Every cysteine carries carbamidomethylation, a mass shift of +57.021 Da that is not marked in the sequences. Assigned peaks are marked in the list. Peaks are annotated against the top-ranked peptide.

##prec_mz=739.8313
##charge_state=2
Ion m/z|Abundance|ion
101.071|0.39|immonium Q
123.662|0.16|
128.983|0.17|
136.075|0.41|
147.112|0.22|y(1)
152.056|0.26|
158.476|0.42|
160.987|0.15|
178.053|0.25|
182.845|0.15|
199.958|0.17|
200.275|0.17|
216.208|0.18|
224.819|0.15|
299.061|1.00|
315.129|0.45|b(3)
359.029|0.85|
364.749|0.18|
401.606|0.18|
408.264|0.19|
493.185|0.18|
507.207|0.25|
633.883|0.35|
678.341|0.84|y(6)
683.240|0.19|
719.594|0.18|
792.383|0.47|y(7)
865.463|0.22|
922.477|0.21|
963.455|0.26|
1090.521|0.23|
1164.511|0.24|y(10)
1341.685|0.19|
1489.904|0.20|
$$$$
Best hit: ADQEGWNPGFTEK (prob. 90%)
Modifications: none | Chemical formula: C65H91N17O23 | Calculated monoisotopic mass: 1477.6474 Da | Error: +0.5 ppm | Cleavages seen: 4 of 12 | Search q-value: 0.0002 | Protein's organism: Escherichia coli | Order taken from the database: A1-Q3, E4-W6, P8-E12

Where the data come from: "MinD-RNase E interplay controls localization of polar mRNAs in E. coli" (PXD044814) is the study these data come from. Taxon: Escherichia coli. Experimental condition: strain: chi1488 (minicell-producing); material: minicells (cell poles); extract: anti-GFP pull-down of MS2-GFP-bound RNA, on-bead tryptic digest. Cleaved with trypsin. Data acquired on Q Exactive Plus. The peak lists were processed by MaxQuant, which moves fragments of known charge to their 1+ m/z.